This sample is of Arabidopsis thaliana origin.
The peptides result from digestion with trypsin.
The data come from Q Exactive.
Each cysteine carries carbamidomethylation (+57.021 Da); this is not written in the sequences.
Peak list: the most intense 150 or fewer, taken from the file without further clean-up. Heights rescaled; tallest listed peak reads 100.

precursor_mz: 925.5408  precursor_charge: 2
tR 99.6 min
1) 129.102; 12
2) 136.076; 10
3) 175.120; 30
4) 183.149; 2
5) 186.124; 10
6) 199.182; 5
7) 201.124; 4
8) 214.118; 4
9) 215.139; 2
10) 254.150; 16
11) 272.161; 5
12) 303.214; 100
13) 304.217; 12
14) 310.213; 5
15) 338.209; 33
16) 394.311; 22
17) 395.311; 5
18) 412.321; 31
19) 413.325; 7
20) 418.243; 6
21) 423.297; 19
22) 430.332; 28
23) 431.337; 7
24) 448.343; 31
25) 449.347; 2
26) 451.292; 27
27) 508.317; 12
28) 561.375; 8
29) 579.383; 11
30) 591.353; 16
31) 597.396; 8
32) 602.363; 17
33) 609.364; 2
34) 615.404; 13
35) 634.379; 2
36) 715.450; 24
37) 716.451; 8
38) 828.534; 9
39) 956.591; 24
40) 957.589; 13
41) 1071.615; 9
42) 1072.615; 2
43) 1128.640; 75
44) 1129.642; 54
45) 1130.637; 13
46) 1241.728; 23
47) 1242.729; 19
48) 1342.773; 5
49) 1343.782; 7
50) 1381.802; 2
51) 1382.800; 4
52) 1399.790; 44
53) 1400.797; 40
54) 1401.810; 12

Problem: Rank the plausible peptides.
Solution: [Gln->pyro-Glu]-QLLIGTIGDQILALDKR
How sure: firm

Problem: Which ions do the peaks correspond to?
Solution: 175.120 y1; 215.139 int TI; 254.150 int IGT-H2O; 272.161 int IGT; 303.214 y2; 304.217 y2 isotope; 310.213 a3; 338.209 b3; 418.243 y3; 423.297 a4; 451.292 b4; 508.317 b5; 591.353 b6-H2O; 602.363 y5; 609.364 b6; 715.450 y6; 716.451 y6 isotope; 828.534 y7; 956.591 y8; 957.589 y8 isotope; 1071.615 y9; 1072.615 y9 isotope; 1128.640 y10; 1129.642 y10 isotope; 1130.637 y10 2nd isotope; 1241.728 y11; 1242.729 y11 isotope; 1342.773 y12; 1343.782 y12 isotope; 1399.790 y13; 1400.797 y13 isotope; 1401.810 y13 2nd isotope

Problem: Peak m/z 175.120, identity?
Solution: At m/z 175.120: y1, corresponding to the last residue (R), charge 1+.

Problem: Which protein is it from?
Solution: ER membrane protein complex subunit 1 (AT9943_LOCUS18901, A0A7G2FBW7), residues 1400 to 1416; it is shared, with other genes numbering 3.

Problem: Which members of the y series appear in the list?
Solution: y1, y2, y3, y5, y6, y7, y8, y9, y10, y11, y12 and y13.

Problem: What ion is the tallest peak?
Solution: Assignment for m/z 303.214: y2, i.e. the last 2 residues (KR), charge 1+.